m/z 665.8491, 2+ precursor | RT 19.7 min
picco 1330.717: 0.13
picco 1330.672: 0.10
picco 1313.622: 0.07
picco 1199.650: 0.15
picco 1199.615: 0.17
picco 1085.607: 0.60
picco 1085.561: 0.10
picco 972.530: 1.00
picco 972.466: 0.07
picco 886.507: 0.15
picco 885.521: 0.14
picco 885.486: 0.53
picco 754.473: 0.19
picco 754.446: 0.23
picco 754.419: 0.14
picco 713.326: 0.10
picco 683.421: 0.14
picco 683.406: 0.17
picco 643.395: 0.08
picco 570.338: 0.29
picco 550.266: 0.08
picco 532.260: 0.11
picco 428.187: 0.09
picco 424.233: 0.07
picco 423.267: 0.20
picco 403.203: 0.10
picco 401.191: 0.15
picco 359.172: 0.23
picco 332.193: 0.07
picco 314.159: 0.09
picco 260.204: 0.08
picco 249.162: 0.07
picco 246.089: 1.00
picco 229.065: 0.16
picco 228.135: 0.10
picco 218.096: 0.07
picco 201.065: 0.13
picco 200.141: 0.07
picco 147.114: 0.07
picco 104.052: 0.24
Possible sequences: {"MNLSMALFYIK": "firm"}
PTMs: none; Monoisotopic mass: 1329.6825 Da; Share of listed intensity explained: 67%; Cleavages seen: 9 of 10; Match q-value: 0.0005; Precursor neutral mass: 1329.684 Da; Order not fixed by the main ion series: Y9-I10
Matched peaks: imm(M) (104.052), y1 (147.114), internal-NL-CO (200.141), a2 (218.096), internal-NL (228.135), b2-NH3 (229.065), b2 (246.089), b3 (359.172), internal-LSMA (403.203), y3 (423.267), y4 (570.338), y5 (683.406), y6 (754.446), y7 (885.486), y8 (972.530), y9 (1085.607), y10 (1199.650)

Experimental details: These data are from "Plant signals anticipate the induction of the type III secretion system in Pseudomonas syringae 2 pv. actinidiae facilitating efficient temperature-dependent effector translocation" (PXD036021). The material is from Pseudomonas syringae. Secretome of Pseudomonas syringae pv. actinidiae biovar 3 was compared after 24 h in hrp-inducing minimal medium with or without kiwifruit or tomato leaf extract. The study asks how plant signals and temperature affect type III secretion and protein secretion. Recorded for this sample: material: culture supernatant (secretome); medium: hrp-inducing minimal medium (HIM). The protease here was trypsin. Instrument: TripleTOF 5600.